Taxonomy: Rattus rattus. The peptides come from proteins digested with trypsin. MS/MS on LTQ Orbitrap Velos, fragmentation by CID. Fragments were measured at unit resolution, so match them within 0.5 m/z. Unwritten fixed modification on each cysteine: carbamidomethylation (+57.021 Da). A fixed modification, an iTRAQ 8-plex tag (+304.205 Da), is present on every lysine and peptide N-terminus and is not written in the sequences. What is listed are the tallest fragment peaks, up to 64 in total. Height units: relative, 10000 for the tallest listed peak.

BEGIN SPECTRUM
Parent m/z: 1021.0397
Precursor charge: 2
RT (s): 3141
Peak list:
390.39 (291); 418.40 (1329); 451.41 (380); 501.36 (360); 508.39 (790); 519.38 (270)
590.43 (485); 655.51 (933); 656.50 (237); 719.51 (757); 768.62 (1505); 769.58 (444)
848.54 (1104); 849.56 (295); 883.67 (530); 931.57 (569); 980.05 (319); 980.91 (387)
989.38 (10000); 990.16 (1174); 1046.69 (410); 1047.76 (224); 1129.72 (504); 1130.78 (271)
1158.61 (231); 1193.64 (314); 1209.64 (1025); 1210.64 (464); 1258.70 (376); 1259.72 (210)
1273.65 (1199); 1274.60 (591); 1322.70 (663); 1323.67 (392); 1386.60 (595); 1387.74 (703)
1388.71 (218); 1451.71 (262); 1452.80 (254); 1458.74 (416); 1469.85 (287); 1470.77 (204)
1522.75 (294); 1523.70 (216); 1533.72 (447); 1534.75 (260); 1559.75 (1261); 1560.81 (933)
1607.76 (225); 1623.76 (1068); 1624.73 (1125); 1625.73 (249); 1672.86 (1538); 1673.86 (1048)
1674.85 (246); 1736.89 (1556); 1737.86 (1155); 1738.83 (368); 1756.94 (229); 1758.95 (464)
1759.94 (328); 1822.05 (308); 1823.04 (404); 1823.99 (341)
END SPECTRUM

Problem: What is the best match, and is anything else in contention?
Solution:
* ITAEEM[Oxidation]YDIFGK | 99%

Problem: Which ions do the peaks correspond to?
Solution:
451.41,y1+
508.39,y2+
655.51,y3+
768.62,y4+
883.67,y5+
1046.69,y6+
1193.64,y7+
1322.70,y8+
1451.71,y9+
1522.75,y10+
1623.76,y11+
418.40,b1+
519.38,b2+
590.43,b3+
719.51,b4+
848.54,b5+
1158.61,b7+
1273.65,b8+
1386.60,b9+
1533.72,b10+
501.36,b2-H2O+
390.39,a1+
656.50,y3+ isotope
769.58,y4+ isotope
849.56,b5+ isotope
1047.76,y6+ isotope
1274.60,b8+ isotope
1323.67,y8+ isotope
1452.80,y9+ isotope
1523.70,y10+ isotope
1534.75,b10+ isotope
1624.73,y11+ isotope